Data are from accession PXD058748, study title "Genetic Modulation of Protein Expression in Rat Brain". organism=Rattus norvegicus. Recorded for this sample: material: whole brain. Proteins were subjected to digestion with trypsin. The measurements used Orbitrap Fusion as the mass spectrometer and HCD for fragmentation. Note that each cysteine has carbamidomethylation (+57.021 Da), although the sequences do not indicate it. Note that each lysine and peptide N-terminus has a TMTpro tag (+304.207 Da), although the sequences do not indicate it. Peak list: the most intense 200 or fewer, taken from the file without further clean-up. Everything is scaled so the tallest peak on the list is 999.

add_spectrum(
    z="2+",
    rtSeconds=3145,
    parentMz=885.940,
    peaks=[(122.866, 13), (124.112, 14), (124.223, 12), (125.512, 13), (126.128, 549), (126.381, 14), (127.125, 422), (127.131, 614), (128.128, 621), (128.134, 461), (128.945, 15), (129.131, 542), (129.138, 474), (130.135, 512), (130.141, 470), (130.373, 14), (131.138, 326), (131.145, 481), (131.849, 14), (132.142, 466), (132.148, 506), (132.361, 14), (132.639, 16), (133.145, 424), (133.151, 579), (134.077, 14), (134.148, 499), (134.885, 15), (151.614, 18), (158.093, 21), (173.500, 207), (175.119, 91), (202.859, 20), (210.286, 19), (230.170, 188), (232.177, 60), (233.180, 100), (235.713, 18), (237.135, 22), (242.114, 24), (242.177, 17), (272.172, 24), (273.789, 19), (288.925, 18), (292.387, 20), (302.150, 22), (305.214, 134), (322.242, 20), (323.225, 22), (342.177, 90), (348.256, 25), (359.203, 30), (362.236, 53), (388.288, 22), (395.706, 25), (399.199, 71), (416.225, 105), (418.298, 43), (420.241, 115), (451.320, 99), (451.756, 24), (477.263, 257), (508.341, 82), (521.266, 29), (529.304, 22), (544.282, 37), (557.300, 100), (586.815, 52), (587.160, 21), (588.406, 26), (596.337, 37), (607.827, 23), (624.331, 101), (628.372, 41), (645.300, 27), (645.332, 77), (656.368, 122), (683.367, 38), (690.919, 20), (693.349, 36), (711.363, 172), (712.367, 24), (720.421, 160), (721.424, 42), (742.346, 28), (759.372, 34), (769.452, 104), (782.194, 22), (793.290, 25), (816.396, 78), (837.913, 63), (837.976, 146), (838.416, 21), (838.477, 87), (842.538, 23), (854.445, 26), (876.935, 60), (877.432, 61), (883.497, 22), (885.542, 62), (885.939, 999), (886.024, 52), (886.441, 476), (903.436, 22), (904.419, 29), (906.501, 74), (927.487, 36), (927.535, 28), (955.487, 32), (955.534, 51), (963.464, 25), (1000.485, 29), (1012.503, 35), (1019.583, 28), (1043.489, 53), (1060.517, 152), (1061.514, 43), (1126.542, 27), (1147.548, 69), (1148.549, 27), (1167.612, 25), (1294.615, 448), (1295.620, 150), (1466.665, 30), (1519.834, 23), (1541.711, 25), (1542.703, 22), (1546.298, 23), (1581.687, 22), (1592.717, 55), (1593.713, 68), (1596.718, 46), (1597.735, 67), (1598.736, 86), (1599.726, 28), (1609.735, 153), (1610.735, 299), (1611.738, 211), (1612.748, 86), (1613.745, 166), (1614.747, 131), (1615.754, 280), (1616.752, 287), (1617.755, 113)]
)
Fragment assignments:
175.12  y1
359.20  y3
416.23  y4
544.28  y5
645.33  y6
759.37  y7
816.40  y8
963.46  y9
1060.52  y10
1147.55  y11
1294.62  y12
362.24  b1
477.26  b2
624.33  b3
711.36  b4
955.49  b6
1012.50  b7
1126.54  b8
158.09  y1-17
342.18  y3-17
399.20  y4-17
742.35  y7-17
1043.49  y10-17
693.35  b4-18
596.34  a3
683.37  a4
927.49  a6
876.94  parent-18^2
885.94  parent^2
242.11  int(GPS)
302.15  int(PFG)
645.30  int(PFGNTQ)
305.21  whole tag
126.13  reporter ion
127.13  reporter ion
127.13  reporter ion
128.13  reporter ion
128.13  reporter ion
129.13  reporter ion
129.14  reporter ion
130.14  reporter ion
130.14  reporter ion
131.14  reporter ion
131.15  reporter ion
132.14  reporter ion
132.15  reporter ion
133.15  reporter ion
133.15  reporter ion
134.15  reporter ion
712.37  b4 M+1
877.43  parent-18^2 M+1
886.44  parent^2 M+1
1061.51  y10 M+1
1148.55  y11 M+1
1295.62  y12 M+1
Peptide: GDFSPFGNTQGPSR (prob. 99%)
Modified residues: only the fixed ones | Elemental formula: C71[13C]7H116N20[15N]2O25 | Calculated monoisotopic mass: 1769.8658 Da | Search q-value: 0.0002 | Residues whose order the peaks leave open: P12-S13